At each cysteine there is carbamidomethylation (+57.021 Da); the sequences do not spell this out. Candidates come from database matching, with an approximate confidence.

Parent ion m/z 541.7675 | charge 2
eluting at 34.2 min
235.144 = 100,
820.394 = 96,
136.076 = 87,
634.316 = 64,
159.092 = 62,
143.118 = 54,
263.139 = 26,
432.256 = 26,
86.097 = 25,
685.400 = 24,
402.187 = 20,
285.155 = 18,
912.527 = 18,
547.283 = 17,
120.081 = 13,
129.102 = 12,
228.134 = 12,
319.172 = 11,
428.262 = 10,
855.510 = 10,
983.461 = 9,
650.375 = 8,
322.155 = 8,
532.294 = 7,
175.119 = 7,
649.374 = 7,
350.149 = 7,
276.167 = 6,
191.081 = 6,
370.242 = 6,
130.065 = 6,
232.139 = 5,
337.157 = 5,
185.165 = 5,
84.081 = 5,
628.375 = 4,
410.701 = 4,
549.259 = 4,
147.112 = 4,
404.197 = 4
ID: VYWSDISGR
How sure: firm, 99%
Chemical formula: C49H71N13O15
Mass error: +1.1 ppm
Explained intensity: 70%
Bond coverage: 8 of 8
Species: Psylliodes chrysocephalus
Precursor neutral mass: 1081.520 Da
Fragment ions: 235.144 -> a2; 820.394 -> y7; 136.076 -> imm. Y; 634.316 -> y6; 159.092 -> imm. W; 263.139 -> b2; 432.256 -> y4; 86.097 -> imm. L/I; 402.187 -> y7-NH3^2+; 547.283 -> y5; 319.172 -> y3; 983.461 -> y8; 322.155 -> internal-YW-CO; 175.119 -> y1; 350.149 -> internal-YW; 232.139 -> y2; 410.701 -> y7^2+

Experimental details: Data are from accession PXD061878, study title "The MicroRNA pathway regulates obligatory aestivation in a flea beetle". The sample derives from Psylliodes chrysocephalus. The study asks whether the microRNA pathway regulates obligatory summer dormancy (aestivation) in the cabbage stem flea beetle. Female adults fed dsRNA against Dicer-1 and Drosha, or control dsRNA against GFP, were sampled before aestivation (5 days) and during aestivation (15 days), with controls also at 30 days. Whole-body proteomes were compared by label-free quantification. Conditions of this sample: material: whole body, adult females (pool of 4). Proteolytic enzyme: trypsin. Note that the data were acquired on Q Exactive with HCD fragmentation.